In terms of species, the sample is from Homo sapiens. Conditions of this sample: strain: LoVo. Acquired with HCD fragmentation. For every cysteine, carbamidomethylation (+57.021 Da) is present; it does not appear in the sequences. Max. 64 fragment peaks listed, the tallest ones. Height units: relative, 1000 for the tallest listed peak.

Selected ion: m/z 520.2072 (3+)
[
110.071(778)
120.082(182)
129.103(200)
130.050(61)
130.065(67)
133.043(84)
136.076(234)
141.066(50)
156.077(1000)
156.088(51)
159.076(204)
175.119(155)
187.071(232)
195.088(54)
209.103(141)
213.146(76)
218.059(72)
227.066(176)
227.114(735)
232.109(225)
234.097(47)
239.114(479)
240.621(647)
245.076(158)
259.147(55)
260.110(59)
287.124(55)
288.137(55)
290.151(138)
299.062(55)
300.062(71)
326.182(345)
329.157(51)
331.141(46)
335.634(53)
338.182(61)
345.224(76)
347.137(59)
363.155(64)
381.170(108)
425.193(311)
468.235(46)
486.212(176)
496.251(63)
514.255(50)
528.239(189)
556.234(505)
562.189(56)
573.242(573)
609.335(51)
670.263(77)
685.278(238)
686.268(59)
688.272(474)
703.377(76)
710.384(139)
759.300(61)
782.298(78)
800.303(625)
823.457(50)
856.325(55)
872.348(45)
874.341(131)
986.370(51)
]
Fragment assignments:
  156.077 y1 +H
  227.114 y2 +A
  326.182 y3 +V
  486.212 y4 +C
  573.242 y5 +S
  287.124 y5 2+
  688.272 y6 +D
  874.341 y8 +DA
  239.114 b2 +HT
  425.193 b3 +W
  556.234 b4 +M
  685.278 b5 +E
  800.303 b6 +D
  986.370 b8 +AD
  209.103 y2-H2O
  670.263 y6-H2O
  335.634 y6-H2O 2+
  856.325 y8-H2O
  782.298 b6-H2O
  528.239 a4
  159.076 int DA-CO
  187.071 int DA
  227.066 int ED-H2O
  245.076 int ED
  288.137 int TW
  331.141 int CVA
  347.137 int SCV
  110.071 immonium H
  133.043 immonium C(cam)
Candidate: HTWMEDADSCVAH (confidence 99%)
Modifications: only the fixed ones
Chemical formula: C64H91N19O23S2
Theoretical neutral mass: 1557.5977 Da
Error: +1.4 ppm
Intensity explained: 69%
Cleavages seen: 11 of 12
Protein: Pre-mRNA-processing factor 6 (PRPF6, O94906)
Taxon: Homo sapiens
Neutral mass: 1557.600 Da
Stretches of unproven order: H1-T2